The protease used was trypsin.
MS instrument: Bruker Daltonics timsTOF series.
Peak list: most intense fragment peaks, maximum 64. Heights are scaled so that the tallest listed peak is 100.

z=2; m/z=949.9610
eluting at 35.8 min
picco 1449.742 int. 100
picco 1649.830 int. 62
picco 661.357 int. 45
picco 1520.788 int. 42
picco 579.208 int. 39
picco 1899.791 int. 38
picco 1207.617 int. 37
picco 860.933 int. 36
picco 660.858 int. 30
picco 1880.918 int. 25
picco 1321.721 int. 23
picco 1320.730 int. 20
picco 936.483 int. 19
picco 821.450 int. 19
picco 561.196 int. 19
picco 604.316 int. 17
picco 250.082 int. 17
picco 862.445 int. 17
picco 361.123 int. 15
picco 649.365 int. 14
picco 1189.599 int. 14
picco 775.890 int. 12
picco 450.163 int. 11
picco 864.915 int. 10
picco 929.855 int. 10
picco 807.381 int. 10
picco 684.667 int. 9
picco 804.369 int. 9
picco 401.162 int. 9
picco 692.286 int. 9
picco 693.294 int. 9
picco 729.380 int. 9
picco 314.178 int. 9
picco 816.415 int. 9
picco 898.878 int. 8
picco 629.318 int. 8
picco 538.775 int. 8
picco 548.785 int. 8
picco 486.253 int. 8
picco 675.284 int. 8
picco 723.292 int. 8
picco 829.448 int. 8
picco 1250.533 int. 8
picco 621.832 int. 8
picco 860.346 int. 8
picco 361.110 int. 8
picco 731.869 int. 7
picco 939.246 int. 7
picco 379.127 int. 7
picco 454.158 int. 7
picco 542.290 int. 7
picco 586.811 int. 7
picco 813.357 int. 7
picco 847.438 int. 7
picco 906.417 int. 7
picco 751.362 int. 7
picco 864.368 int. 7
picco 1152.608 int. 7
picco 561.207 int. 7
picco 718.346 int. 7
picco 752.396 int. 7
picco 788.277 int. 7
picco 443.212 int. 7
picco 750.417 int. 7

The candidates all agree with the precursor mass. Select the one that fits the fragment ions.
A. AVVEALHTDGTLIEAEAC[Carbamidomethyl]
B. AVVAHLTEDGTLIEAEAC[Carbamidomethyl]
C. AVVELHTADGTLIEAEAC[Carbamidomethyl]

AVVELHTADGTLIEAEAC[Carbamidomethyl] (C).

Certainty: very high
Matched peaks: 250.08 [y_2]; 361.12 [y_3-H2O]; 379.13 [y_3]; 401.16 [int(EAEA)]; 443.21 [int(IEAE)]; 450.16 [y_4]; 538.78 [b_11-H2O++]; 561.20 [y_5-H2O]; 579.21 [y_5]; 604.32 [b_12++]; 649.37 [b_6]; 660.86 [b_13++]; 661.36 [b_13++ isotope]; 692.29 [y_6]; 750.42 [b_7]; 816.42 [b_16-H2O++]; 821.45 [b_8]; 860.93 [b_17++]; 864.92 [y_16++]; 906.42 [y_8]; 936.48 [b_9]; 1189.60 [b_12-H2O]; 1207.62 [b_12]; 1250.53 [y_12]; 1320.73 [b_13]; 1449.74 [b_14]; 1520.79 [b_15]; 1649.83 [b_16]